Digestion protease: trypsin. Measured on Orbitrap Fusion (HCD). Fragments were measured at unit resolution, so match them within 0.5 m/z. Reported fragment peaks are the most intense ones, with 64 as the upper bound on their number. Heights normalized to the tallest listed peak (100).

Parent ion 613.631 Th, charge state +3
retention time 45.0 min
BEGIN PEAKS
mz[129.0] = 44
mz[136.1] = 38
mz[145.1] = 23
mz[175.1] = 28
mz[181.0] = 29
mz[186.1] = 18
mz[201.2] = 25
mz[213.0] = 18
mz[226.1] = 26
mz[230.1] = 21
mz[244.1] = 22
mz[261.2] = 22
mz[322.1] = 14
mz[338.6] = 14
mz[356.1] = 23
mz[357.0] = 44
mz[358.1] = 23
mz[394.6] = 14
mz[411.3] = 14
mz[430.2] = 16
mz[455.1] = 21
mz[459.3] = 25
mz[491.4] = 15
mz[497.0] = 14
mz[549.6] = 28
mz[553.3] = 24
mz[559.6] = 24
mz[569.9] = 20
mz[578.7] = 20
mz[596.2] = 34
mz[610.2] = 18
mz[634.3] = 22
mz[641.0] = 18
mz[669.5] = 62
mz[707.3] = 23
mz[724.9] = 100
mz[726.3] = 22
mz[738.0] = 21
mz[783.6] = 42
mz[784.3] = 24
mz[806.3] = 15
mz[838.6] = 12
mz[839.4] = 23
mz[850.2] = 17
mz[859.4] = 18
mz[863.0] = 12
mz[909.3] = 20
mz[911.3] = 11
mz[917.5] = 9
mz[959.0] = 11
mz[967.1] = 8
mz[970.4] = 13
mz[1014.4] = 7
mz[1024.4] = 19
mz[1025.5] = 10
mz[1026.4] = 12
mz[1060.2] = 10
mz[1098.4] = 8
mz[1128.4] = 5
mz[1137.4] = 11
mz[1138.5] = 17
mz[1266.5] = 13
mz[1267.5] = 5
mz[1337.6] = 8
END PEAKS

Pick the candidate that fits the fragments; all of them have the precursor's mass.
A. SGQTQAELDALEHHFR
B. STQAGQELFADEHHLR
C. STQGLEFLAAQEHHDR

Candidate A, SGQTQAELDALEHHFR.

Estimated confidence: firm, 99%
Annotation: 145.1 (b2), 175.1 (y1), 322.1 (y2), 356.1 (b4-H2O), 357.0 (b4-NH3), 459.3 (y3), 596.2 (y4), 634.3 (y10^2), 669.5 (y11^2), 707.3 (y5-H2O), 783.6 (y13^2), 838.6 (y6), 909.3 (y7), 1024.4 (y8), 1025.5 (y8 M+1), 1137.4 (y9), 1266.5 (y10), 1267.5 (y10 M+1), 1337.6 (y11)